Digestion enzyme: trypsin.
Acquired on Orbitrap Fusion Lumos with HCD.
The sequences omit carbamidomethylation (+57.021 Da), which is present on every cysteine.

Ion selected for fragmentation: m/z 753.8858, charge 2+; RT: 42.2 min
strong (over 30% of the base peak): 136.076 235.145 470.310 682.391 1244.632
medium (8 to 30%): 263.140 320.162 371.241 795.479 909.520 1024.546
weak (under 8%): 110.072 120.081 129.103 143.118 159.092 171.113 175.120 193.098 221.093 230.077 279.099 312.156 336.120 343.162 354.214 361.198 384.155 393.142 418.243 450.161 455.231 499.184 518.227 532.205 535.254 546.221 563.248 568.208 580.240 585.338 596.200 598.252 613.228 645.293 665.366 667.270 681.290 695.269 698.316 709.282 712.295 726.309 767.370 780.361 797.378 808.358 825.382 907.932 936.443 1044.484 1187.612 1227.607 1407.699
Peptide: VYGYN[+0.9840]NIPDVPVR
Match probability: 99%
Elemental formula: C69H103N17O21; Theoretical neutral mass: 1505.7514 Da; Matched intensity: 84%; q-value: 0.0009; Residues the ladder does not order: P11-V12
Matched peaks:
682.39 → y6
470.31 → y4
1244.63 → y11
235.15 → a2
136.08 → imm(Y)
1024.55 → y9
371.24 → y3
909.52 → y8
320.16 → b3
263.14 → b2
795.48 → y7
1187.61 → y10
175.12 → y1
499.18 → internal YGYN[+0.9840]
354.21 → y3-NH3
825.38 → b7
221.09 → internal YG
193.10 → internal YG-CO
695.27 → b6-NH3
450.16 → internal GYN[+0.9840]N
585.34 → y5
665.37 → y6-NH3
712.30 → b6
1407.70 → y12
393.14 → internal YN[+0.9840]N
230.08 → internal N[+0.9840]N
343.16 → internal N[+0.9840]NI
336.12 → internal GYN[+0.9840]
598.25 → b5
808.36 → b7-NH3
384.16 → internal YGY
1227.61 → y11-NH3
279.10 → internal YN[+0.9840]
312.16 → internal PDV
580.24 → b5-H2O